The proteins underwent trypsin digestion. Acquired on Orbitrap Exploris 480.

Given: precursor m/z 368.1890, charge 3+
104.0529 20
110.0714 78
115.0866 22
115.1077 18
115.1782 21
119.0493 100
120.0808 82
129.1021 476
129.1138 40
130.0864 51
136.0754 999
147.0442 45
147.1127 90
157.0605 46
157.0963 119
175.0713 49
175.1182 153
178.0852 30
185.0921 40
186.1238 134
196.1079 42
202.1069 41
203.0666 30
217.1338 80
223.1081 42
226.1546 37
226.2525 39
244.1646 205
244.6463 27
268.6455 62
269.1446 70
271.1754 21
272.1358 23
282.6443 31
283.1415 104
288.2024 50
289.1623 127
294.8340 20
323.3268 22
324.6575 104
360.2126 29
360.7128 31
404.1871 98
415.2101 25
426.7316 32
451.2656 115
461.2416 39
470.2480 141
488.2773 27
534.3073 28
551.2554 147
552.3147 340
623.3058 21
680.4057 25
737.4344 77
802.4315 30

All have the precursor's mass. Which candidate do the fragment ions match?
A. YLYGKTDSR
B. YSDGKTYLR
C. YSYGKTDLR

B, i.e. YSDGKTYLR. Per candidate, the matched b and y ions number 2 for A, 8 for B and 4 for C.

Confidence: 99%
Fragment annotation:
175.1182  y1
288.2024  y2
451.2656  y3
552.3147  y4
680.4057  y5
737.4344  y6
426.7316  y7(2+)
470.2480  y8(2+)
271.1754  y2-17
534.3073  y4-18
360.2126  y6-18(2+)
461.2416  y8-18(2+)
223.1081  a2
175.0713  int(SD-28)
186.1238  int(GK)
203.0666  int(SD)
129.1138  Imm-R
136.0754  Imm-Y